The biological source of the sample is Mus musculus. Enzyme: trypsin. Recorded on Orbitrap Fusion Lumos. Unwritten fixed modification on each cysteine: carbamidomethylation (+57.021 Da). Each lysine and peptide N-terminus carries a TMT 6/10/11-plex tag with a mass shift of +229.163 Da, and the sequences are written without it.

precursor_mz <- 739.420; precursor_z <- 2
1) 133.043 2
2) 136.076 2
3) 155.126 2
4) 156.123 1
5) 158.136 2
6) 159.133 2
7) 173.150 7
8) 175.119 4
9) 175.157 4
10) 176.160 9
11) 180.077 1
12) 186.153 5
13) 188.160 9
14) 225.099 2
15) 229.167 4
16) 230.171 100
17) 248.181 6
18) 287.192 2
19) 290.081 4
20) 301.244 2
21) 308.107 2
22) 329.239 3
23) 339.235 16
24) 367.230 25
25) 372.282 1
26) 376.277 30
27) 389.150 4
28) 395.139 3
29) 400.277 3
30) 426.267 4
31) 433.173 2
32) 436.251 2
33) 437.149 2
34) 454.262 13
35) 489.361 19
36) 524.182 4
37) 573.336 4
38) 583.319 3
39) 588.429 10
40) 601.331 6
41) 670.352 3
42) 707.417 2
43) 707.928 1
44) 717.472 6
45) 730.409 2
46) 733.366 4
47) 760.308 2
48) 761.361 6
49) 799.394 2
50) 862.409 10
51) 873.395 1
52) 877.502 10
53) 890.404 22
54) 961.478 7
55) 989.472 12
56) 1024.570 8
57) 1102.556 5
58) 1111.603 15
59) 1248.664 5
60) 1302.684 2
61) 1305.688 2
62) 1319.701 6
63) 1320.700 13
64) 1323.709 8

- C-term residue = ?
  The residue is lysine (K).

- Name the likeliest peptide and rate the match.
  HSFCEVLK (very strong)

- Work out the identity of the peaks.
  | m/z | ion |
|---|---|
| 230.171 | intact tag |
| 376.277 | y1 |
| 367.230 | b1 |
| 890.404 | b5 |
| 489.361 | y2 |
| 339.235 | a1 |
| 1111.603 | y7 |
| 454.262 | b2 |
| 989.472 | b6 |
| 588.429 | y3 |
| 862.409 | a5 |
| 877.502 | y5 |
| 1024.570 | y6 |
| 961.478 | a6 |
| 761.361 | b4 |
| 601.331 | b3 |
| 717.472 | y4 |
| 1102.556 | b7 |
| 733.366 | a4 |
| 573.336 | a3 |
| 426.267 | a2 |
| 524.182 | internal-SFCE |
| 290.081 | internal-CE |
| 389.150 | internal-CEV |
| 395.139 | internal-SFC |
| 583.319 | b3-H2O |
| 133.043 | immonium C(cam) |
| 436.251 | b2-H2O |
| 437.149 | internal-FCE |
| 308.107 | internal-FC |
| 730.409 | p-H2O²⁺ |

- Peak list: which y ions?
  y1, y2, y3, y4, y5, y6 and y7.

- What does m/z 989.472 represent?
  The signal at m/z 989.472 corresponds to b6, namely the first 6 residues (HSFCEV), charge 1+.